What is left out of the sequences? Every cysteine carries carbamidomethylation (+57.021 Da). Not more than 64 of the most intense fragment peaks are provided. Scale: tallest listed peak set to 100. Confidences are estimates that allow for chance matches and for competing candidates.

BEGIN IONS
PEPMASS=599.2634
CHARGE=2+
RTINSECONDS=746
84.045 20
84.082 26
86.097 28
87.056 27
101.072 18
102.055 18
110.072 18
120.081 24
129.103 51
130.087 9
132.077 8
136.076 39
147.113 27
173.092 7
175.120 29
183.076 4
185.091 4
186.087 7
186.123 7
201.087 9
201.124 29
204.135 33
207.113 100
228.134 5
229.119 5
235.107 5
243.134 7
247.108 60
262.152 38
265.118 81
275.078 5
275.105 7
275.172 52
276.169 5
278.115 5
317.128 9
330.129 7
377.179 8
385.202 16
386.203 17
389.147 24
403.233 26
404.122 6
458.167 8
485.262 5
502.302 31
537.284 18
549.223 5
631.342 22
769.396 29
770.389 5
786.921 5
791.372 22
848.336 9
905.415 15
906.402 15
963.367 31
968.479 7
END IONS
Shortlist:
1. EYNCEVQAGK (confidence 99%)
Modifications: only the fixed ones
Share of listed intensity explained: 50%
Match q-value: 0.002
Source protein: Elongation factor G 1 (fusA1, Q1D9P5)
Location: 468-477
Species: Myxococcus xanthus
Measured neutral mass: 1196.512 Da
Order not shown by the fragments: E1-Y2
Assigned peaks:
84.045 → immonium E-H2O
84.082 → immonium K-NH3
87.056 → immonium N
101.072 → immonium Q
102.055 → a1
129.103 → y1-H2O
130.087 → y1-NH3
136.076 → immonium Y
147.113 → y1
186.123 → y2-H2O
204.135 → y2
265.118 → a2
275.105 → b2-H2O
275.172 → y3
386.203 → y4-NH3
389.147 → b3-H2O
403.233 → y4
404.122 → internal NCE
502.302 → y5
631.342 → y6
791.372 → y7
905.415 → y8

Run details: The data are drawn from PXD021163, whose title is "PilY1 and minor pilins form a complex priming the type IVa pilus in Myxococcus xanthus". Taxon: Myxococcus xanthus DK 1622. Experimental condition: strain: DK1622 derivative. Digestion: trypsin. MS/MS acquired on Q Exactive.